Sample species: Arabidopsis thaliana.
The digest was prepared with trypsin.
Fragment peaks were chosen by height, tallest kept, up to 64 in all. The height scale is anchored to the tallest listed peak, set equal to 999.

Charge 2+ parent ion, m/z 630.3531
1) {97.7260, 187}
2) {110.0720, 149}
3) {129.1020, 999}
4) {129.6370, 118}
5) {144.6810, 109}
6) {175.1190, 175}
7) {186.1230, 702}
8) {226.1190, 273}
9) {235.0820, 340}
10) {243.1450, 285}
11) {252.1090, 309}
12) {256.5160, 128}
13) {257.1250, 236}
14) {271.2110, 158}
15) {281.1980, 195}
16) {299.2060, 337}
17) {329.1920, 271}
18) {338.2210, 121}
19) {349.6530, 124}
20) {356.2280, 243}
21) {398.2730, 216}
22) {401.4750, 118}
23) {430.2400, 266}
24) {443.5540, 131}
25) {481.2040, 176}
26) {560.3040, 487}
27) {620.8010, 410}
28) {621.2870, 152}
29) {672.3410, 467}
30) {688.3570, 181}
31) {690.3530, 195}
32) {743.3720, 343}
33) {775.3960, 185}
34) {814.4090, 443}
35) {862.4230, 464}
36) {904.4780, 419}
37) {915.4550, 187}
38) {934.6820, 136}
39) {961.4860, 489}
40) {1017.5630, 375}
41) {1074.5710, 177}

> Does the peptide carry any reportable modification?
None.

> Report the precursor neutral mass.
Applying (m/z − 1.00728) × 2 yields 1258.692 Da.

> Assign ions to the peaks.
y5 (560.3040) | y7 (688.3570) | y8 (775.3960) | y9 (862.4230) | y10 (961.4860) | y11 (1074.5710) | b2 (186.1230) | b3 (299.2060) | b4 (398.2730) | y1-H2O (129.1020) | b3-H2O (281.1980) | a3 (271.2110) | GAP internal (226.1190)

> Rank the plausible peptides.
GKIVSSGAPQTSK (high)

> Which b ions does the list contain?
b2, b3 and b4.

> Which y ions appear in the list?
y5, y7, y8, y9, y10 and y11.

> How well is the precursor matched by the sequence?
We calculate m/z 630.3513, so the error is +2.8 ppm.

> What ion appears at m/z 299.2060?
The peak at m/z 299.2060 is assigned to b3, which represents the first 3 residues (GKI), charge 1+.